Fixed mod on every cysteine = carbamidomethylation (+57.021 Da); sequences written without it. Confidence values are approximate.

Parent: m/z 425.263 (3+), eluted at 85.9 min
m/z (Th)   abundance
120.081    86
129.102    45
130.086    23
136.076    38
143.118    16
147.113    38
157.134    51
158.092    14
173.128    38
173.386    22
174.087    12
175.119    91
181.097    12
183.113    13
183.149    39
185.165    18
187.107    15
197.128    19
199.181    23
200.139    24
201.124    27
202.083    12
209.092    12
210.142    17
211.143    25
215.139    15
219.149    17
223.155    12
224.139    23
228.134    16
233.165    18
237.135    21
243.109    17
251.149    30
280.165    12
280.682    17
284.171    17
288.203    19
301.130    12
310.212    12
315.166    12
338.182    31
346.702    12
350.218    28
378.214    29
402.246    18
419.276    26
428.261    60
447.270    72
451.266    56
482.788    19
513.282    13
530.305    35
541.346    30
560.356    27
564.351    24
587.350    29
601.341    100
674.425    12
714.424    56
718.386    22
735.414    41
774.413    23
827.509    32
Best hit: PLVHLLAQNIR
Reliability: 0.99
Next best: nothing close
Modifications: none | Share of listed intensity explained: 40% | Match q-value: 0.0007 | Neutral mass: 1272.767 Da | Order not fixed by the main ion series: P1-L2
Marked peaks:
mz,ion
158.092,y1-NH3
175.119,y1
183.149,a2
211.143,b2
224.139,b4^2
280.682,b5^2
288.203,y2
310.212,b3
350.218,internal LVH
402.246,y3
419.276,a4
428.261,b8-NH3^2
447.270,b4
482.788,y8^2
513.282,y4-NH3
530.305,y4
560.356,b5
601.341,y5
714.424,y6
827.509,y7

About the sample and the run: Sample conditions: organism: human gut microbiota; material: fecal microbes (stool). Proteolytic enzyme: trypsin. The mass spectrometer used was Orbitrap Fusion, with HCD as the fragmentation method.